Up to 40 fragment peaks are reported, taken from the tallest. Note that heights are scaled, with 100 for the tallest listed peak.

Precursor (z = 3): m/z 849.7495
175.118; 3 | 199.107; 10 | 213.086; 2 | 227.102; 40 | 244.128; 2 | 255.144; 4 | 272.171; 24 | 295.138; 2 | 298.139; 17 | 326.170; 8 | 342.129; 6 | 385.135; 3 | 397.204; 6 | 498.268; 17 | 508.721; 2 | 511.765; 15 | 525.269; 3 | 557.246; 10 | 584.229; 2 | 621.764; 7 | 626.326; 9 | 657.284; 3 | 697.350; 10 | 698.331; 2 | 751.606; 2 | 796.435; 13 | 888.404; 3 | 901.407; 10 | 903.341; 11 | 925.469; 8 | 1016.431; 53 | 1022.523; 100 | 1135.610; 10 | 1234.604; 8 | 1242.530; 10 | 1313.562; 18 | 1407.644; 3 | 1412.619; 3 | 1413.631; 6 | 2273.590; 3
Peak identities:
175.118	y1 +R
272.171	y2 +P
498.268	y4 +PE
626.326	y5 +Q
697.350	y6 +A
796.435	y7 +V
925.469	y8 +E
1022.523	y9 +P
511.765	y9²⁺
1135.610	y10 +L
326.170	b3 +IPD
901.407	b9
1016.431	b10 +D
1242.530	b12 +PE
1313.562	b13 +A
1412.619	b14 +V
255.144	y2-NH3
199.107	int(PE-CO)
213.086	int(PD)
227.102	int(PE)
298.139	int(PEA)
342.129	int(DPE)
385.135	int(PDGD)
397.204	int(PEAV)
525.269	int(PEVAQ)
584.229	int(PDGDAQ)
Candidate sequences:
1) IPDGDAQGFDPEAVLPEVAQPEPR (98%)
Modifications: none
Calculated monoisotopic mass: 2546.2289 Da
Precursor error: -0.9 ppm
Intensity explained: 86%
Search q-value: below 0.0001
Taxon: Pseudomonas aeruginosa
Order taken from the database: I1-D3, G4-F9, P11-E12, P21-E22

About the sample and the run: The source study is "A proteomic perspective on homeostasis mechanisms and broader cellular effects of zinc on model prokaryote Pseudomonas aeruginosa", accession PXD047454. Sample from Pseudomonas aeruginosa PAO1. Recorded for this sample: material: cells; medium: M9 minimal medium; time: 16 h (mid-log phase). The enzyme used for digestion was trypsin. The data come from Q Exactive.